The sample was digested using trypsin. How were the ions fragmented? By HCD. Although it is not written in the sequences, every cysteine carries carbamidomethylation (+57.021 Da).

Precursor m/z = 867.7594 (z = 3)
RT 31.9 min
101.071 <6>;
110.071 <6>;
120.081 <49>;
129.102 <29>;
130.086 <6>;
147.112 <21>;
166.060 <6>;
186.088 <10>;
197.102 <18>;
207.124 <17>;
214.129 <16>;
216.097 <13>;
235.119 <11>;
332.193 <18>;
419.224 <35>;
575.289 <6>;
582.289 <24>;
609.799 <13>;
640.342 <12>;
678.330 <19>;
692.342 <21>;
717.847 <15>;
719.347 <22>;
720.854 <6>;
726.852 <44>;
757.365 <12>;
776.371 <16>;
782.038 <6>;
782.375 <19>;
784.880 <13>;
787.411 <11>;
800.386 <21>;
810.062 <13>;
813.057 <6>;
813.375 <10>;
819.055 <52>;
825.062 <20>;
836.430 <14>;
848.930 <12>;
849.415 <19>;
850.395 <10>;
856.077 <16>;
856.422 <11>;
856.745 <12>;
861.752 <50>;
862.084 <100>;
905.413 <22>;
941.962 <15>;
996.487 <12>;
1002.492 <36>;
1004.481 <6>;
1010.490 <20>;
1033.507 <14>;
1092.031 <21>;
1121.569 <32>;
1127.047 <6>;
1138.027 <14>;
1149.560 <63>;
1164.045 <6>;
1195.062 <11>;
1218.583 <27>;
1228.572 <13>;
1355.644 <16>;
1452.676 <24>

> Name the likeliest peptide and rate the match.
GRLPSEFSQFPHGQKGQ[Deamidated]HYSGQK
Confidence: near certain

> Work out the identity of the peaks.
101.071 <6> immonium Q;
110.071 <6> immonium H;
120.081 <49> immonium F;
129.102 <29> y1-H2O;
130.086 <6> y1-NH3;
147.112 <21> y1;
166.060 <6> n/a;
186.088 <10> internal-GQ;
197.102 <18> b2-NH3;
207.124 <17> internal-PH-CO;
214.129 <16> b2;
216.097 <13> internal-SQ;
235.119 <11> internal-PH;
332.193 <18> y3;
419.224 <35> y4;
575.289 <6> b10(2+);
582.289 <24> y5;
609.799 <13> y11(2+);
640.342 <12> b6;
678.330 <19> y12(2+);
692.342 <21> b12(2+);
717.847 <15> y13-H2O(2+);
719.347 <22> y6;
720.854 <6> b13(2+);
726.852 <44> y13(2+);
757.365 <12> n/a;
776.371 <16> b14-NH3(2+);
782.038 <6> n/a;
782.375 <19> n/a;
784.880 <13> b14(2+);
787.411 <11> b7;
800.386 <21> y14(2+);
810.062 <13> n/a;
813.057 <6> n/a;
813.375 <10> n/a;
819.055 <52> n/a;
825.062 <20> n/a;
836.430 <14> n/a;
848.930 <12> b15(2+);
849.415 <19> n/a;
850.395 <10> n/a;
856.077 <16> n/a;
856.422 <11> b8-H2O;
856.745 <12> n/a;
861.752 <50> precursor-H2O(3+);
862.084 <100> precursor-NH3(3+);
905.413 <22> y8;
941.962 <15> b17(2+);
996.487 <12> n/a;
1002.492 <36> b9;
1004.481 <6> n/a;
1010.490 <20> b18(2+);
1033.507 <14> y9;
1092.031 <21> b19(2+);
1121.569 <32> a10;
1127.047 <6> n/a;
1138.027 <14> y20(2+);
1149.560 <63> b10;
1164.045 <6> b21(2+);
1195.062 <11> n/a;
1218.583 <27> y11;
1228.572 <13> n/a;
1355.644 <16> y12;
1452.676 <24> n/a

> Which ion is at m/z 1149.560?
The peak at m/z 1149.560 is b10: the first 10 residues (GRLPSEFSQF), charge 1+.

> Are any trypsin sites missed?
Uncut after R2 and K15; total 2.

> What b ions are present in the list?
b2, b6, b7, b9, b10, b12, b13, b14, b15, b17, b18, b19 and b21.